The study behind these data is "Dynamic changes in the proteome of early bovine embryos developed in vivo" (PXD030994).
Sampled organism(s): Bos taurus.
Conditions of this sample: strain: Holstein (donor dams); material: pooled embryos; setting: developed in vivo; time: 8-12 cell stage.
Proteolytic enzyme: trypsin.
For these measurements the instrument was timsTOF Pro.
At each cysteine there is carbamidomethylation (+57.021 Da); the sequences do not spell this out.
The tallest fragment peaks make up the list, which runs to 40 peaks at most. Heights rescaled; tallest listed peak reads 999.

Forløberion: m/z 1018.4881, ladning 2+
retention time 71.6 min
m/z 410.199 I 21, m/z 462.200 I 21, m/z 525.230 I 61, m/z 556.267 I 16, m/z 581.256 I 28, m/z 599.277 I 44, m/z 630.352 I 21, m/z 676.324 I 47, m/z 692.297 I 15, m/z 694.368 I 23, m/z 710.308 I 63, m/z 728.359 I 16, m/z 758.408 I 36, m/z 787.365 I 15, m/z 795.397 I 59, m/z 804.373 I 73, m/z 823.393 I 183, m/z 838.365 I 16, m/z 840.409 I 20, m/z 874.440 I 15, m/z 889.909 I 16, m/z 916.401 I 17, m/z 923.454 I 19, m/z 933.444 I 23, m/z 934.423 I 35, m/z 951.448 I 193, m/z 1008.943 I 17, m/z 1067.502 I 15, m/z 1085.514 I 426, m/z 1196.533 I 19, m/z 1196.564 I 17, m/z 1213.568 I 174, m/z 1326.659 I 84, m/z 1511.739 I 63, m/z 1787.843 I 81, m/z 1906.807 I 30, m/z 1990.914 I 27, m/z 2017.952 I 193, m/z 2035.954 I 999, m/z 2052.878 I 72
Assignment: FTFEGQIQPDDQDNLLR
Assignment confidence: good, 90%
Calculated monoisotopic mass: 2034.9647 Da; Precursor mass error: -1.5 ppm; Explained intensity: 77%; Observed mass: 2034.962 Da; Order taken from the database: F1-T2, F3-E4, G5-Q6, P9-D11, D13-R17
Fragment annotation:
m/z 410.199 I 21 = ?, m/z 462.200 I 21 = ?, m/z 525.230 I 61 = b4, m/z 556.267 I 16 = ?, m/z 581.256 I 28 = ?, m/z 599.277 I 44 = ?, m/z 630.352 I 21 = y5, m/z 676.324 I 47 = ?, m/z 692.297 I 15 = b6-H2O, m/z 694.368 I 23 = ?, m/z 710.308 I 63 = b6, m/z 728.359 I 16 = ?, m/z 758.408 I 36 = y6, m/z 787.365 I 15 = ?, m/z 795.397 I 59 = a7, m/z 804.373 I 73 = ?, m/z 823.393 I 183 = b7, m/z 838.365 I 16 = ?, m/z 840.409 I 20 = ?, m/z 874.440 I 15 = ?, m/z 889.909 I 16 = ?, m/z 916.401 I 17 = ?, m/z 923.454 I 19 = a8, m/z 933.444 I 23 = b8-H2O, m/z 934.423 I 35 = b8-NH3, m/z 951.448 I 193 = b8, m/z 1008.943 I 17 = ?, m/z 1067.502 I 15 = y9-H2O, m/z 1085.514 I 426 = y9, m/z 1196.533 I 19 = ?, m/z 1196.564 I 17 = ?, m/z 1213.568 I 174 = y10, m/z 1326.659 I 84 = y11, m/z 1511.739 I 63 = y13, m/z 1787.843 I 81 = y15, m/z 1906.807 I 30 = ?, m/z 1990.914 I 27 = ?, m/z 2017.952 I 193 = ?, m/z 2035.954 I 999 = prec, m/z 2052.878 I 72 = ?